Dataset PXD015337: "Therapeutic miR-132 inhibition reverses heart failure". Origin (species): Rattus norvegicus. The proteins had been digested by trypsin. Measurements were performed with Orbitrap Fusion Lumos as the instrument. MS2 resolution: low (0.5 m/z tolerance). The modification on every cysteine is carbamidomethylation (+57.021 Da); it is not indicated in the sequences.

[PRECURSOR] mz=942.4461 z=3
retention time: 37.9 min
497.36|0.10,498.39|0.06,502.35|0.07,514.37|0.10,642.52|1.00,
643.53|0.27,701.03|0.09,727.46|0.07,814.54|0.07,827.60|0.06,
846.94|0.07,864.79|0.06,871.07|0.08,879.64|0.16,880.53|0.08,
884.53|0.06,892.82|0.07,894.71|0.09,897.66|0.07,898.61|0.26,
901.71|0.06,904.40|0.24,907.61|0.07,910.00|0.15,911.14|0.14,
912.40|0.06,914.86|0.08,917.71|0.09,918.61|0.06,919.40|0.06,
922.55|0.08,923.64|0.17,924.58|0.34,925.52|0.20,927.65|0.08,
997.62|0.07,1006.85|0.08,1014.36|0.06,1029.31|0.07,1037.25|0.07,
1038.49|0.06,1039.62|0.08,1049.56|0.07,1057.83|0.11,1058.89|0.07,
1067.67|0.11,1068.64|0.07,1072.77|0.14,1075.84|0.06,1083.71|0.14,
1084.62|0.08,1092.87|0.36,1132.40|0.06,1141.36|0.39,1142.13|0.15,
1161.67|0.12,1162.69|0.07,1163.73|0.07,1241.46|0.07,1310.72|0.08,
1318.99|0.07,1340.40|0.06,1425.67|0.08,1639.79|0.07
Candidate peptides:
1. DTQTVHSNALNEDTQDELGDPRLEK | 0.99
Modifications: none | Chemical formula: C115H185N35O48 | Explained intensity: 43% | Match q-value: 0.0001 | From protein: Alpha-2-macroglobulin receptor-associated protein (Lrpap1, Q99068) | Location: 132-156 | Order taken from the database: T2-H6, N8-L10, N11-E12, T14-D20, P21-E24
What each peak is:
y_5	642.52
y_5 isotope	643.53
y_12++	701.03
y_24+++	904.40
b_18-H2O++	997.62
y_18++	1029.31
y_9-NH3 or a_10	1039.62
b_10-H2O	1049.56
b_10	1067.67
b_10 isotope	1068.64
y_19++	1072.77
b_20-H2O++	1083.71
b_20++	1092.87
y_20++ or b_21++	1141.36
b_12	1310.72
b_24++	1340.40
b_13	1425.67